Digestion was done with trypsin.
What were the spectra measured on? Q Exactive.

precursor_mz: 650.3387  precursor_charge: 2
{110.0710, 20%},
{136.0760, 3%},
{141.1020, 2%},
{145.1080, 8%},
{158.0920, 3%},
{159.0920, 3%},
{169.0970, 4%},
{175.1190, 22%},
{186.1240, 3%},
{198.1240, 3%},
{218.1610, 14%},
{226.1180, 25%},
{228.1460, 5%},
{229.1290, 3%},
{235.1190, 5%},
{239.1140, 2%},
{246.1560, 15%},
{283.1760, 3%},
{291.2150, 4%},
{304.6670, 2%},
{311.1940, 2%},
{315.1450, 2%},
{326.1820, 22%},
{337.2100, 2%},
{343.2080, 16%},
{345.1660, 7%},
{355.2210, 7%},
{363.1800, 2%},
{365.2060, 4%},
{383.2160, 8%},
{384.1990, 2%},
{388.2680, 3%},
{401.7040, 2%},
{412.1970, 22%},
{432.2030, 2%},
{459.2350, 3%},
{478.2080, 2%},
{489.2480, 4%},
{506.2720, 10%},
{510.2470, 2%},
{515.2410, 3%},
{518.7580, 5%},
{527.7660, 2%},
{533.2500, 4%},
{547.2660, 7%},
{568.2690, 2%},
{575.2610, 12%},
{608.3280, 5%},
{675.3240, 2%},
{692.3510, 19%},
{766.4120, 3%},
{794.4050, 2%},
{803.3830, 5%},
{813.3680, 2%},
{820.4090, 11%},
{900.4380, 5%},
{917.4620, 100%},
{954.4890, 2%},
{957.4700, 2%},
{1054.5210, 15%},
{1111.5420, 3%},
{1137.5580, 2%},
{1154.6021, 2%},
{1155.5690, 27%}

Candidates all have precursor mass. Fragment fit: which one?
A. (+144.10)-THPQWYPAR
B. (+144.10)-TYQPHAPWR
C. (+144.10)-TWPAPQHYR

(+144.10)-THPQWYPAR (A). Matches (b and y ions) = 15 for A, 4 for B and 4 for C.

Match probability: 99%
Peak annotations: {"917.46": "y7", "226.12": "PQ internal", "412.20": "PQW internal", "175.12": "y1", "326.18": "y3-NH3", "110.07": "Imm-H", "692.35": "y5", "343.21": "y3", "246.16": "b1", "1054.52": "b7", "218.16": "a1", "575.26": "PQWY internal", "820.41": "y6", "506.27": "y4", "383.22": "b2", "145.11": "cleaved tag", "355.22": "a2", "608.33": "b4", "235.12": "HP internal", "900.44": "y7-NH3", "228.15": "y2-H2O", "518.76": "b7-H2O^2", "803.38": "y6-NH3", "169.10": "PA internal", "489.25": "y4-NH3", "365.21": "b2-H2O", "766.41": "a5", "198.12": "PQ-CO internal", "136.08": "Imm-Y", "158.09": "y1-NH3", "459.24": "y7^2", "159.09": "Imm-W", "229.13": "y2-NH3", "315.15": "QW internal", "794.41": "b5", "141.10": "PA-CO internal", "527.77": "b7^2", "304.67": "b4^2", "675.32": "y5-NH3", "363.18": "HPQ internal", "478.21": "QWY internal", "957.47": "b6"}